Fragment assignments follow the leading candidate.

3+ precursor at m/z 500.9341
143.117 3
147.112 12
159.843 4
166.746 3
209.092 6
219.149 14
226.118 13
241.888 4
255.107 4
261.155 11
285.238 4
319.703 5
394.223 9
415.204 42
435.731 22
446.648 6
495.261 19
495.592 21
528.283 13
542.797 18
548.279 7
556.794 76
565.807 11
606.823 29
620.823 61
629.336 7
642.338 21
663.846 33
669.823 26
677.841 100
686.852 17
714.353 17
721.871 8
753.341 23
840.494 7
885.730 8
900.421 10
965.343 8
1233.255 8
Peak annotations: y1+ +K (147.112), y2+ +N (261.155), y6++ (394.223), y11++ (629.336), b4+ (415.204), b5+ +I (528.283), b7+ +AD (714.353), b8++ +R (435.731), b10++ +IE (556.794), b11++ +Q (620.823), b12++ +N (677.841), y12-H2O++ (663.846), b10-NH3++ (548.279), p-NH3+++ (495.261), p-NH3+++ M+1 (495.592)
Best match: RSGNIADRIEQNK
Chance of being right: 99%
Formula: C60H105N23O22 | Theoretical neutral mass: 1499.7805 Da | Error: +0.0 ppm | Explained intensity: 63% | Backbone bonds with an ion: 8 of 12 | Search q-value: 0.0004 | Residues the ladder does not order: R1-S2, G3-N4, A6-D7, I9-E10

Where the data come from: The sample material stems from Arabidopsis thaliana. The proteins underwent trypsin digestion.